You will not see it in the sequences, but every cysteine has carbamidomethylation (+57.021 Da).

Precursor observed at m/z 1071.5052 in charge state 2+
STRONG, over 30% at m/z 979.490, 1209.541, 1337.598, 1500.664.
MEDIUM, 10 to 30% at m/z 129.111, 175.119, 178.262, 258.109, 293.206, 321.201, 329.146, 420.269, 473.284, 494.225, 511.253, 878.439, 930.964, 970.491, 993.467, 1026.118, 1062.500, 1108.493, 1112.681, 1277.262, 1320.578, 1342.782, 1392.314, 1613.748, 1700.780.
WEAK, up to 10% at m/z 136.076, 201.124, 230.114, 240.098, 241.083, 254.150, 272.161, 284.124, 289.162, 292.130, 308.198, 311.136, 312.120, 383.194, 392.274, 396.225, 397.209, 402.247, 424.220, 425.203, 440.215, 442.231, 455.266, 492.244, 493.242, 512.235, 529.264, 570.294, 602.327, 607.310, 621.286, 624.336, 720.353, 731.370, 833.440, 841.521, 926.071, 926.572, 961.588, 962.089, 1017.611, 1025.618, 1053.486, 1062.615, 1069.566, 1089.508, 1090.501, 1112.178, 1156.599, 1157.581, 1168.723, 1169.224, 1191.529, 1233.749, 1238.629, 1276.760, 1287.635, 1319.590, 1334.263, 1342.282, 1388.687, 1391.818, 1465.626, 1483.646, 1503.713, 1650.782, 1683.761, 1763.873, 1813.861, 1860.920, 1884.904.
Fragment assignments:
175.119,y1
289.162,y2
402.247,y3
473.284,y4
602.327,y5
731.370,y6
878.439,y7
993.467,y8
1108.493,y9
1209.541,y10
1337.598,y11
1500.664,y12
1613.748,y13
1700.780,y14
1813.861,y15
1884.904,y16
258.109,b2
329.146,b3
442.231,b4
529.264,b5
1191.529,y10-H2O
1319.590,y11-H2O
1320.578,y11-NH3
1483.646,y12-NH3
1683.761,y14-NH3
240.098,b2-H2O
241.083,b2-NH3
311.136,b3-H2O
312.120,b3-NH3
424.220,b4-H2O
425.203,b4-NH3
511.253,b5-H2O
512.235,b5-NH3
624.336,b6-H2O
230.114,a2
1062.500,precursor-H2O++
201.124,int. LS
254.150,int. ALS-H2O
272.161,int. ALS
292.130,int. YQ
136.076,imm(Y)
Top hit: QEALSLYQTDDFEEALNR
Confidence: 99%
Formula: C92H140N24O35 | Monoisotopic mass: 2140.9913 Da | Precursor error: +2.1 ppm | Bond coverage: 16 of 17 | Source protein: Probable sugar kinase protein (RHE_CH00135, Q2KDX6) | Location: 217-234 | Neutral mass: 2140.996 Da | Residues the ladder does not order: Q1-E2
Probable co-eluting peptide: IAPPLFDTMSVHLVETSER, charge 2, m/z 1071.55; its peaks: y4 492.244, y5 621.286, y6 720.353, y7 833.440, y8 970.491, y9 1069.566, y10 1156.599, y11 1287.635, y12 1388.687, y13 1503.713, y14 1650.782, y15 1763.873, y16 1860.920

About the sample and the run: In terms of species, the sample is from Rhizobium etli CFN 42. The sample: strain: CFN42; material: free-living cells; setting: free-living culture; time: 6 h growth; medium: minimal medium with ammonium chloride and succinate. Cleavage enzyme: trypsin. Run on LTQ, fragmented with HCD.